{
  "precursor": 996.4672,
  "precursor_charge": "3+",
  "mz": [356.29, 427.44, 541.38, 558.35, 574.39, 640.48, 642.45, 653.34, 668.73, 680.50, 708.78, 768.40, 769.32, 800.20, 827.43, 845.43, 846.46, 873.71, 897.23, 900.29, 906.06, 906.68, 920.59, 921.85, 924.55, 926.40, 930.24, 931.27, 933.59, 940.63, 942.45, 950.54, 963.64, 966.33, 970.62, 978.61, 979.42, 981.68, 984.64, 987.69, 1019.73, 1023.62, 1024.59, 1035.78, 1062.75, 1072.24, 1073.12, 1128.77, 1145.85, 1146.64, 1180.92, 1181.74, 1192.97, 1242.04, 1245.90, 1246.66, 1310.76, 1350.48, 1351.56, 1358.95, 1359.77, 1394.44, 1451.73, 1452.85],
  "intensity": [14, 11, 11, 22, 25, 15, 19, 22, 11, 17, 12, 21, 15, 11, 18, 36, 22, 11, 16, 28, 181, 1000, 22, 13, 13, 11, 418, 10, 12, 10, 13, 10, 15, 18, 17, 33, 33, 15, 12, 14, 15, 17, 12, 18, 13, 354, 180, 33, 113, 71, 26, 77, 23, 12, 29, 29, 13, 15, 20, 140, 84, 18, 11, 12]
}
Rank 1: SLAPEEAFPGFQDFDVQHYYLSSPSR
Probability correct: 0.90
Modified residues: none
Calculated mass: 2986.3774 Da
Precursor mass error: +0.8 ppm
Share of listed intensity explained: 37%
Cleavages seen: 6 of 25
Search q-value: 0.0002
Residues whose order the peaks leave open: S1-L2, P4-E5, P9-R26
Labelled peaks:
b8: 845.43
b8 iso1: 846.46
y23+++: 906.06
y24+++: 930.24
y18++: 1072.24
y19++: 1145.85
y20++: 1180.92
y21++: 1245.90
y23++: 1358.95

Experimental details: Sample source (organism): Magallana gigas. Experimental condition: material: gill mitochondria; extract: phosphoprotein-enriched mitochondrial proteins. The proteins underwent trypsin digestion. The fragment scans are low resolution (about ±0.5 m/z).